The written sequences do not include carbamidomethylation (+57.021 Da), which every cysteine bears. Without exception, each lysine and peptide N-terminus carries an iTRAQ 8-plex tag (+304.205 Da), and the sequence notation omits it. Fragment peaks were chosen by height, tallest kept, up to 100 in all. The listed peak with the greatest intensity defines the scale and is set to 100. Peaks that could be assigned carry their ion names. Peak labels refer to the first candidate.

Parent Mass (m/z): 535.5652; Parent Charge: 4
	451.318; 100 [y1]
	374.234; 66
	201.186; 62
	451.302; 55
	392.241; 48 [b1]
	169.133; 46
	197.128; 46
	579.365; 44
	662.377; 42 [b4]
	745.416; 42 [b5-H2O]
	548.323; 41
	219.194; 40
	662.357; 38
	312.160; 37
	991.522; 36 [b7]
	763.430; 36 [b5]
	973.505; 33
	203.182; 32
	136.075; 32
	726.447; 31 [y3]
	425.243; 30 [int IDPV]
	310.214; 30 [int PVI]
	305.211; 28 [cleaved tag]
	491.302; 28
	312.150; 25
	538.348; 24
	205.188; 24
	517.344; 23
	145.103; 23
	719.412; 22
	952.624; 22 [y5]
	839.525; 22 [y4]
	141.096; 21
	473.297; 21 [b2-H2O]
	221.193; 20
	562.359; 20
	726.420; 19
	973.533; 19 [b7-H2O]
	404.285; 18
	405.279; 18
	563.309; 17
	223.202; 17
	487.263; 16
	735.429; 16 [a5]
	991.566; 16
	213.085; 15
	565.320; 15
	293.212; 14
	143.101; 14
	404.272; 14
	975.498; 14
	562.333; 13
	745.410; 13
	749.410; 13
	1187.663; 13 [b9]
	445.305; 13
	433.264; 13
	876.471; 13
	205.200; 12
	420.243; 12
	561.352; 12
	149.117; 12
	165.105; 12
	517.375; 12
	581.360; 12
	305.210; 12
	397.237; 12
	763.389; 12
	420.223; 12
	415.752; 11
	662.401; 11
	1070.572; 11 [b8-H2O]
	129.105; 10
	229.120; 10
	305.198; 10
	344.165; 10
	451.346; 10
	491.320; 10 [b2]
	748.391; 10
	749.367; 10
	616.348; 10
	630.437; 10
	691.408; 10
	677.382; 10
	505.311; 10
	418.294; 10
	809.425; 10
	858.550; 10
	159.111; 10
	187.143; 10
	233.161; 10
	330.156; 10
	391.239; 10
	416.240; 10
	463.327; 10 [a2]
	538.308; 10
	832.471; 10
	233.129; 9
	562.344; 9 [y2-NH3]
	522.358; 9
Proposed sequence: SVGNTIDPVILFQK (99%)
Mods: only the fixed ones | Chemical formula: C84[13C]14H163N23[15N]2O27 | Calculated monoisotopic mass: 2138.2561 Da | Error: -11.4 ppm | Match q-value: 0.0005

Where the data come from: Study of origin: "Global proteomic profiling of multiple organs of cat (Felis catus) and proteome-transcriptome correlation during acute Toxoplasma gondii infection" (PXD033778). Source species: Felis catus. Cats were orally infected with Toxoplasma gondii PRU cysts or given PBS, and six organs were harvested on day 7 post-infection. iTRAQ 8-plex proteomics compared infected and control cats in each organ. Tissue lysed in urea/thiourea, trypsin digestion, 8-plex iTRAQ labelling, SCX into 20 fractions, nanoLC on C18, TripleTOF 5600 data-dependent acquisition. The sample: time: 7 days post-infection. The sample was digested using trypsin. The spectra were recorded on TripleTOF 5600.